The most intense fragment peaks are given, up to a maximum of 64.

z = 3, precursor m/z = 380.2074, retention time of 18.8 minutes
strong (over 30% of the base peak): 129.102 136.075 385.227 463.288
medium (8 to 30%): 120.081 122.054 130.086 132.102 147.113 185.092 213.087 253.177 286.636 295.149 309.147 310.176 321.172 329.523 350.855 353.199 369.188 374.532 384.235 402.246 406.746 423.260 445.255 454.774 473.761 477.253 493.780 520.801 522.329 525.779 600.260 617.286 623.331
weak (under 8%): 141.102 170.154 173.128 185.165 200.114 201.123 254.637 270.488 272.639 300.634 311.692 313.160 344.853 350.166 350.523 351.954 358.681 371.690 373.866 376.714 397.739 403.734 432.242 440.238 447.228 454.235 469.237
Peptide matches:
  KM(+15.99)GFHVIYK - 0.99
Mods: oxidation on M2
Molecular formula: C54H83N13O12S
Calculated monoisotopic mass: 1137.6005 Da
Intensity explained: 33%
Backbone bonds with an ion: 6 of 8
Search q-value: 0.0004
From protein: Histone-lysine N-methyltransferase SETDB1 (SETDB1, Q15047)
Organism: Homo sapiens
Stretches of unproven order: K1-M2, F4-H5
Interpreted peaks: 120.081 Imm-F, 129.102 y(1)-H2O, 130.086 y(1)-NH3, 136.075 Imm-Y, 147.113 y(1), 300.634 b(5)-NH3++, 309.147 b(5)++, 310.176 y(2), 350.166 b(6)-NH3++, 358.681 b(6)++, 374.532 prec-NH3+++, 403.734 y(6)++, 423.260 y(3), 432.242 y(7)++, 522.329 y(4), 600.260 b(5)-NH3, 617.286 b(5)

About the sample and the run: Sample: Homo sapiens. Recorded for this sample: strain: LP-1; material: cell line MHC class I immunopeptides; extract: sequential acetonitrile elution (mix). Take into account that no protease digestion was applied to these peptides. Acquisition: HCD on Q Exactive.